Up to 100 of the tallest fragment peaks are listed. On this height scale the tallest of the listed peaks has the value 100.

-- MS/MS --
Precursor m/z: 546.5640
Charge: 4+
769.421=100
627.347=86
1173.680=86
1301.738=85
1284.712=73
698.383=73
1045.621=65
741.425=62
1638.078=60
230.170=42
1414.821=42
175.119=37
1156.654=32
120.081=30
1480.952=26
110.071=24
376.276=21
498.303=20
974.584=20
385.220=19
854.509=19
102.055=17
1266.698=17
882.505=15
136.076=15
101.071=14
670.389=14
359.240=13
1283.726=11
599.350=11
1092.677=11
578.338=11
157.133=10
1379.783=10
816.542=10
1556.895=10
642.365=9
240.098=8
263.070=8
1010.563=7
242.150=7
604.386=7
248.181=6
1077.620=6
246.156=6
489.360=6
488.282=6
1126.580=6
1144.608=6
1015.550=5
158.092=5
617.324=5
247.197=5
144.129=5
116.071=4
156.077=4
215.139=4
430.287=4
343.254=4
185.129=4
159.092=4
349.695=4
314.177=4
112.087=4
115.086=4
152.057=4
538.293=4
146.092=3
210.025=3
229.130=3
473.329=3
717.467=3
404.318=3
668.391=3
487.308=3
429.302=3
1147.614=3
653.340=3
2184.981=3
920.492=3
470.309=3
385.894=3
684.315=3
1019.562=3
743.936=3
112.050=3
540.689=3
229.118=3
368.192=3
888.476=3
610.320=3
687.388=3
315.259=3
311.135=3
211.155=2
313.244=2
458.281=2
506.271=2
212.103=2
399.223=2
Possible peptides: {"RVELEAALQQAK[+229.1629]EELAR": "99%"}
Formula: C91[13C]4H164N27[15N]O30; Precursor mass error: -0.2 ppm; Intensity explained: 75%; Backbone bonds with an ion: 14 of 16; Protein match: Keratin, type II cytoskeletal 4 (KRT4, P19013); Protein positions: 401-417; Organism: Homo sapiens; Stretches of unproven order: R1-E3
Ions assigned: 101.071 imm. Q, 102.055 imm. E, 112.087 imm. R-NH3, 120.081 b2-NH3 2+, 157.133 int(AL-CO), 158.092 y1-NH3, 175.119 y1, 185.129 int(AL), 229.118 int(VE), 229.130 y2-NH3, 230.170 intact tag, 242.150 int(LQ), 246.156 y2, 314.177 b5 2+, 349.695 b6 2+, 359.240 y3, 368.192 b3-NH3, 385.220 b3, 429.302 int(AK[+229.1629]), 470.309 a4, 487.308 int(K[+229.1629]E), 488.282 y4, 498.303 b4, 578.338 y8-H2O 2+, 599.350 a5, 610.320 b5-NH3, 617.324 y5, 627.347 b5, 642.365 y9-H2O 2+, 670.389 a6, 687.388 int(AK[+229.1629]EE), 698.383 b6, 741.425 a7, 769.421 b7, 854.509 a8, 882.505 b8, 974.584 y6, 1010.563 b9, 1045.621 y7, 1156.654 y8-NH3, 1173.680 y8, 1283.726 y9-H2O, 1284.712 y9-NH3, 1301.738 y9, 1414.821 y10, 1556.895 y12

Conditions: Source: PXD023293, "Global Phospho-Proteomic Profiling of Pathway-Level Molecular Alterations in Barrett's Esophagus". The material is from Homo sapiens. Conditions of this sample: material: esophageal biopsy; multiplexed: Barrett's esophagus, paired adjacent normal and non-Barrett's control biopsies. Proteins were cut into peptides with trypsin. Instrument used: Q Exactive HF-X. Processing: isotope clusters collapsed and converted to charge 1; other peaks left as measured.